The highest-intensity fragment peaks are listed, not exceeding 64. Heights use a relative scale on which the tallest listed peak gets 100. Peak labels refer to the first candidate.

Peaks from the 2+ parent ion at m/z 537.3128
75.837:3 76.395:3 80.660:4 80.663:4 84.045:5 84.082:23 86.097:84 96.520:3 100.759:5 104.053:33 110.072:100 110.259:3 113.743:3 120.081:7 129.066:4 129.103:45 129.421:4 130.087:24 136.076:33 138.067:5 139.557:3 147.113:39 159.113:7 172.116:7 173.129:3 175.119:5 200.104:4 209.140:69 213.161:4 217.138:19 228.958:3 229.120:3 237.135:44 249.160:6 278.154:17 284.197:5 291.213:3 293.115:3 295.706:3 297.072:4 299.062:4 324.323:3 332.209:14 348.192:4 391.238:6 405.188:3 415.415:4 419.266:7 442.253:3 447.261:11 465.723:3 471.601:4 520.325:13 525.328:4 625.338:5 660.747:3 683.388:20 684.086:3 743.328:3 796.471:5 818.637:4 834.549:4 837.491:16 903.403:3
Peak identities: 147.113 y1 +K | 278.154 y2 +M | 391.238 y3 +I | 625.338 y5 +AY | 837.491 y7 +LV | 237.135 b2 +HV | 520.325 b5 +LVA | 683.388 b6 +Y | 796.471 b7 +I | 129.103 y1-H2O | 130.087 y1-NH3 | 332.209 b3-H2O | 209.140 a2 | 213.161 VL internal | 284.197 LVA internal | 348.192 AYI internal | 447.261 LVAY internal | 84.082 K-NH3 immonium | 86.097 L/I immonium | 104.053 M immonium | 110.072 H immonium | 136.076 Y immonium
Interpretation: HVLVAYIMK
Probability: 0.99
Calculated monoisotopic mass: 1072.6103 Da | Mass error: +0.7 ppm | Measured neutral mass: 1072.611 Da | Order not fixed by the main ion series: H1-V2, L3-V4

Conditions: Digestion: trypsin. Instrument: Q Exactive.